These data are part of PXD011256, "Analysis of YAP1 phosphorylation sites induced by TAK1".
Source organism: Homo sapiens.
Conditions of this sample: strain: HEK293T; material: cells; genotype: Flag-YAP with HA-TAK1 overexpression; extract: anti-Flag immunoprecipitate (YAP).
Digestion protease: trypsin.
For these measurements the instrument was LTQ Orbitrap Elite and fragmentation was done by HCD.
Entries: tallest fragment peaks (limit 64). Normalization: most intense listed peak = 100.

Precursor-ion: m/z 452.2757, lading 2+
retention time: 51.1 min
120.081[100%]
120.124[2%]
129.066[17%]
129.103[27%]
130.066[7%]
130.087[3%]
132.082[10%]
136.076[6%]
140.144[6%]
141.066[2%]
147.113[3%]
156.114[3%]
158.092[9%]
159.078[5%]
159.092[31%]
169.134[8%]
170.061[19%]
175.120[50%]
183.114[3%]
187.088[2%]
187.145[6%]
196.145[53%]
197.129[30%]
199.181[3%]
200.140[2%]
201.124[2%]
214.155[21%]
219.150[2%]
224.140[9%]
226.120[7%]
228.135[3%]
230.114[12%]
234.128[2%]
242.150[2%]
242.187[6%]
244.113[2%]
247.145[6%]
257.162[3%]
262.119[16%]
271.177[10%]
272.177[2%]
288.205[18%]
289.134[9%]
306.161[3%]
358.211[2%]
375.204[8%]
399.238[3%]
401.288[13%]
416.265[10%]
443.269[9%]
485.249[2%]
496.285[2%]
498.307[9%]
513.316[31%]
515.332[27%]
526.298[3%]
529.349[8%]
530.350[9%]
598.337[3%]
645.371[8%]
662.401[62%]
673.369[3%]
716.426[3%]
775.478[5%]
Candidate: QIFNLIR
Reliability: 50%
Lower-ranked matches: QLFNIIR (50%)
Leucine and isoleucine cannot be told apart here.
Peak identities, assuming the first: y1 at 175.120, y2 at 288.205, y3 at 401.288, y4 at 515.332, y5 at 662.401, y6 at 775.478, b2 at 242.150, y1-NH3 at 158.092, y2-NH3 at 271.177, y4-NH3 at 498.307, y5-NH3 at 645.371, b2-H2O at 224.140, b4-H2O at 485.249, b5-H2O at 598.337, a2 at 214.155, p-H2O++ at 443.269, internal NL-CO at 200.140, internal NL at 228.135, internal FN at 262.119, internal IFN at 375.204, imm(F) at 120.081